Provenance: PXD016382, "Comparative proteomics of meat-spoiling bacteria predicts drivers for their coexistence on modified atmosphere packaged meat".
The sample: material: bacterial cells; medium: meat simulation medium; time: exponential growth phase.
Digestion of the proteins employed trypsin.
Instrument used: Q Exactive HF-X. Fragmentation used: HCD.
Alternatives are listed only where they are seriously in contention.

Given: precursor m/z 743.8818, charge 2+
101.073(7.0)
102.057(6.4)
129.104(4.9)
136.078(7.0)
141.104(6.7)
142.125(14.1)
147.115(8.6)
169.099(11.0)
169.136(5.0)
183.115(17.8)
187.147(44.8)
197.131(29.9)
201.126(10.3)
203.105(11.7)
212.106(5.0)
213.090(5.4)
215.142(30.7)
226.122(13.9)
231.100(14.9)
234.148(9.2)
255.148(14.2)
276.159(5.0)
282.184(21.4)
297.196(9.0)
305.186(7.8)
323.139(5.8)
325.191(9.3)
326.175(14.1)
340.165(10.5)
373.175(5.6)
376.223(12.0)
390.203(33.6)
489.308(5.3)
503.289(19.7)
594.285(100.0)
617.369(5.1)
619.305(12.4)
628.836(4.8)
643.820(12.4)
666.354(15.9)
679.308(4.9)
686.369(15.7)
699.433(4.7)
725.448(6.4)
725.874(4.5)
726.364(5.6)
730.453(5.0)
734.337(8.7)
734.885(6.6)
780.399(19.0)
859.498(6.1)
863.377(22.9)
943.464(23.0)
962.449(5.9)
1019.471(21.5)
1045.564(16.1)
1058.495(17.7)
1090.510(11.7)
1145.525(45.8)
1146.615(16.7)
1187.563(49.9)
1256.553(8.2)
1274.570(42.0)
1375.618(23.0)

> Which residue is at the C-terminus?
That is arginine (R).

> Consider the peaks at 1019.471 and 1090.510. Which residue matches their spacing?
Taking the difference yields 71.039, in agreement with alanine (A), residue mass 71.037.

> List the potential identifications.
VTVPAGVEDGQQMR
Reliability: 99%
Alternative assignments: none

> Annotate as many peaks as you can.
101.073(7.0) [imm(Q)]
102.057(6.4) [imm(E)]
129.104(4.9) [?]
136.078(7.0) [?]
141.104(6.7) [?]
142.125(14.1) [?]
147.115(8.6) [?]
169.099(11.0) [?]
169.136(5.0) [?]
183.115(17.8) [b2-H2O]
187.147(44.8) [?]
197.131(29.9) [?]
201.126(10.3) [b2]
203.105(11.7) [?]
212.106(5.0) [?]
213.090(5.4) [?]
215.142(30.7) [?]
226.122(13.9) [PAG internal]
231.100(14.9) [?]
234.148(9.2) [?]
255.148(14.2) [?]
276.159(5.0) [?]
282.184(21.4) [b3-H2O]
297.196(9.0) [?]
305.186(7.8) [?]
323.139(5.8) [?]
325.191(9.3) [VPAG internal]
326.175(14.1) [?]
340.165(10.5) [?]
373.175(5.6) [?]
376.223(12.0) [?]
390.203(33.6) [?]
489.308(5.3) [?]
503.289(19.7) [?]
594.285(100.0) [y11²⁺]
617.369(5.1) [?]
619.305(12.4) [y5]
628.836(4.8) [?]
643.820(12.4) [y12²⁺]
666.354(15.9) [?]
679.308(4.9) [?]
686.369(15.7) [?]
699.433(4.7) [?]
725.448(6.4) [?]
725.874(4.5) [?]
726.364(5.6) [?]
730.453(5.0) [?]
734.337(8.7) [y6]
734.885(6.6) [?]
780.399(19.0) [?]
859.498(6.1) [?]
863.377(22.9) [y7]
943.464(23.0) [?]
962.449(5.9) [y8]
1019.471(21.5) [y9]
1045.564(16.1) [?]
1058.495(17.7) [?]
1090.510(11.7) [y10]
1145.525(45.8) [?]
1146.615(16.7) [?]
1187.563(49.9) [y11]
1256.553(8.2) [?]
1274.570(42.0) [?]
1375.618(23.0) [?]
Probably mixed in: ITESDYNYINEK, charge 2, m/z 744.86; its peaks: 147.115 [y1], 215.142 [b2], 276.159 [y2], 390.203 [y3], 503.289 [y4], 666.354 [y5], 780.399 [y6], 943.464 [y7], 1058.495 [y8], 1145.525 [y9], 1274.570 [y10], 1375.618 [y11]